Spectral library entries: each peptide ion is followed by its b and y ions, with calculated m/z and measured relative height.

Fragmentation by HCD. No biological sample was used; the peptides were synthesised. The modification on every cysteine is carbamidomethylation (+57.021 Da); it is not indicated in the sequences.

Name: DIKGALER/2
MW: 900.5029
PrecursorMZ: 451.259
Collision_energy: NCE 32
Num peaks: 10
175.12 14 y1+
229.12 3 b2+
304.16 2 y2+
337.20 63 y6++
393.75 15 y7++
414.23 1 b4+
417.25 5 y3+
488.28 9 y4+
545.30 100 y5+
673.40 35 y6+

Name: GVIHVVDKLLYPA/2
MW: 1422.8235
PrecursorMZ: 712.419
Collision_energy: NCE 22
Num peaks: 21
187.11 100 y2+
350.17 25 y3+
407.24 7 b4+
481.30 2 b9++
506.31 12 b5+
537.84 5 b10++
577.83 13 y10++
605.38 24 b6+
619.37 50 b11++
634.37 5 y11++
667.90 13 b12++
704.43 3 y6+
720.40 5 b7+
819.46 3 y7+
848.50 2 b8+
918.53 10 y8+
961.58 4 b9+
1017.60 5 y9+
1074.67 21 b10+
1154.66 1 y10+
1237.73 64 b11+

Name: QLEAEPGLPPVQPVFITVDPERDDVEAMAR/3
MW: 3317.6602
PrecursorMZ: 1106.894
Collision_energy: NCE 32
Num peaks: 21
175.12 14 y1+
242.15 18 b2+
371.19 18 b3+
442.23 9 b4+
448.23 9 y4+
571.27 16 b5+
644.80 21 y11++
676.34 16 y6+
725.35 4 b7+
791.37 12 y7+
838.43 16 b8+
1030.51 11 y18++
1094.54 5 y19++
1144.07 4 y20++
1192.60 11 y21++
1241.13 100 y22++
1264.66 2 b23++
1288.59 37 y11+
1297.67 4 y23++
1326.18 9 y24++
1374.70 67 y25++

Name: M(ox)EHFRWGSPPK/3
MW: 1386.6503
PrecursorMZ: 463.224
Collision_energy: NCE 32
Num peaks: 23
147.11 20 y1+
171.11 2 y3++
244.17 22 y2+
277.09 4 b2+
341.22 27 y3+
359.16 4 b5++
414.14 5 b3+
414.23 5 y7++
428.25 2 y4+
452.20 1 b6++
480.71 15 b7++
485.27 3 y5+
487.76 21 y8++
524.23 100 b8++
556.29 35 y9++
572.75 5 b9++
620.81 8 y10++
671.35 3 y6+
717.31 2 b5+
827.45 2 y7+
960.41 1 b7+
974.52 3 y8+
1047.45 5 b8+

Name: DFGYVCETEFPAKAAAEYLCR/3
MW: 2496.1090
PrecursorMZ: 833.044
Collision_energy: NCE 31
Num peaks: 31
175.12 17 y1+
263.10 55 b2+
320.12 79 b3+
335.15 7 y2+
448.23 6 y3+
483.19 18 b4+
541.28 8 y9++
576.80 3 y10++
582.26 6 b5+
611.30 21 y4+
625.32 21 y11++
698.86 22 y12++
740.34 10 y5+
742.29 2 b6+
763.38 7 y13++
811.38 21 y6+
813.90 20 y14++
878.42 12 y15++
882.41 28 y7+
953.45 45 y8+
958.44 55 y16++
1007.97 37 y17++
1081.55 15 y9+
1089.50 5 y18++
1118.01 16 y19++
1152.58 13 y10+
1249.64 100 y11+
1396.70 22 y12+
1525.75 6 y13+
1626.79 5 y14+
1755.84 3 y15+

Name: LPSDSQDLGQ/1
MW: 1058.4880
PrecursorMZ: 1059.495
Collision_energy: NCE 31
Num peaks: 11
204.10 10 y2+
211.14 9 b2+
298.18 7 b3+
413.20 22 b4+
500.24 9 b5+
560.27 10 y5+
628.29 19 b6+
743.32 100 b7+
856.40 22 b8+
913.43 10 b9+
946.41 30 y9+